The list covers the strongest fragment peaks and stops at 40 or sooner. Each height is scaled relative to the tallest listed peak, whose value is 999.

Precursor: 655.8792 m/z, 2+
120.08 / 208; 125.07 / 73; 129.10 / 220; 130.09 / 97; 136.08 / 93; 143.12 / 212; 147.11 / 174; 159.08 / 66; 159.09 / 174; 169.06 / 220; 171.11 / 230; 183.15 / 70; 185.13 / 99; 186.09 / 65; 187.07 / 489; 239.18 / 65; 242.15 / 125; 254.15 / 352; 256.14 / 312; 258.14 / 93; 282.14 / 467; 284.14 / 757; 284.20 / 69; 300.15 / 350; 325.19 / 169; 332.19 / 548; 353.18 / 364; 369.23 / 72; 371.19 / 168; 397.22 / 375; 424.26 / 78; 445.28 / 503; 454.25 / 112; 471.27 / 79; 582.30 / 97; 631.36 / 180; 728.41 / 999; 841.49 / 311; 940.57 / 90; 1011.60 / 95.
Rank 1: EGIAVLPWIGQK
Confidence in the match: 99%
Modified residues: none; Chemical formula: C62H99N15O16; Precursor mass error: +3.4 ppm; Matched intensity: 86%; Bond coverage: 9 of 11; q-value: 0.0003; Taxon: Treponema denticola; Measured neutral mass: 1309.744 Da
Identified fragments:
728.41 → y6
284.14 → internal PW
332.19 → y3
445.28 → y4
187.07 → b2
282.14 → b3-H2O
397.22 → internal LPW
353.18 → b4-H2O
300.15 → b3
256.14 → internal PW-CO
841.49 → y7
171.11 → internal GI
129.10 → y1-H2O
169.06 → b2-H2O
143.12 → internal GI-CO
631.36 → y5
159.09 → immonium W
147.11 → y1
371.19 → b4
242.15 → internal GIA
454.25 → internal PWIG
185.13 → internal IA
582.30 → internal PWIGQ
130.09 → y1-NH3
1011.60 → y9
258.14 → y2-NH3
940.57 → y8
284.20 → internal IAV
159.08 → a2
186.09 → internal GQ

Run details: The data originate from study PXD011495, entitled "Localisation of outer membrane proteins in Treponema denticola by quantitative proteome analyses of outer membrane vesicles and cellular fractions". Sample origin: Treponema denticola ATCC 35405. SDS-PAGE for 6 min, in-gel trypsin digestion, Orbitrap (Q Exactive) LC-MS/MS, label-free quantification with MaxQuant. Experimental condition: strain: ATCC 35405. The digestion used trypsin. Instrument: Q Exactive; fragmentation: HCD.